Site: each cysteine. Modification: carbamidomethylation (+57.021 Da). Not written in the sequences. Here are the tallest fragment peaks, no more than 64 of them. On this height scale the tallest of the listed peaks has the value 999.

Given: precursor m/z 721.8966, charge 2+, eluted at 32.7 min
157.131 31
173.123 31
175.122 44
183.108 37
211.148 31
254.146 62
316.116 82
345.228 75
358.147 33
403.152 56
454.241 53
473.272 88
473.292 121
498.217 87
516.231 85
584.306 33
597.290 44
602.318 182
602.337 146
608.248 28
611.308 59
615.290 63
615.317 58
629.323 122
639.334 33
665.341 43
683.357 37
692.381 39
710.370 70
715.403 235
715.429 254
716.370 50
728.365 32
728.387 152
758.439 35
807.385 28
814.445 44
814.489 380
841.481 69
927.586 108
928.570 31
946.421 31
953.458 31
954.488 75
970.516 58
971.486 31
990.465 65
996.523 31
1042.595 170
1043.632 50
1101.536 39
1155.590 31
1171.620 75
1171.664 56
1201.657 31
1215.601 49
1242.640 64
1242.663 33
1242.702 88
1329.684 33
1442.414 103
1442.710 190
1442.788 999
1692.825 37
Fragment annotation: 175.122 (y(1)); 254.146 (b(3)-H2O); 316.116 (int AED); 345.228 (y(3)); 473.292 (y(5)); 498.217 (b(5)-H2O); 516.231 (b(5)); 584.306 (y(6)-H2O); 602.318 (y(6)); 611.308 (b(6)-H2O); 629.323 (b(6)); 665.341 (y(13)^2+); 710.370 (b(7)-H2O); 715.403 (y(7)); 728.387 (b(7)); 814.489 (y(8)); 841.481 (b(8)); 927.586 (y(9)); 970.516 (b(9)); 1042.595 (y(10)); 1155.590 (b(12)); 1171.620 (y(11)); 1242.663 (y(12)); 1329.684 (y(13)); 1442.788 (p)
Sequence: LSAEDLVLEGAGLR
Confidence in the match: 0.99
Mods: none; Mass error: +0.7 ppm; Explained intensity: 60%; Bond coverage: 12 of 13; Source protein: Laminin subunit gamma-1 (Lamc1, P02468)

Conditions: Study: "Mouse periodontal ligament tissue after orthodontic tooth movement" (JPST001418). Sample source (organism): Mus musculus. The sample: strain: C57BL/6J; material: periodontal ligament, distal side (tension); treatment: orthodontic tooth movement (Ni-Ti coil spring, 25 gf); time: 14 days. Proteins were proteolysed with trypsin. Analysis was carried out on TripleTOF 5600.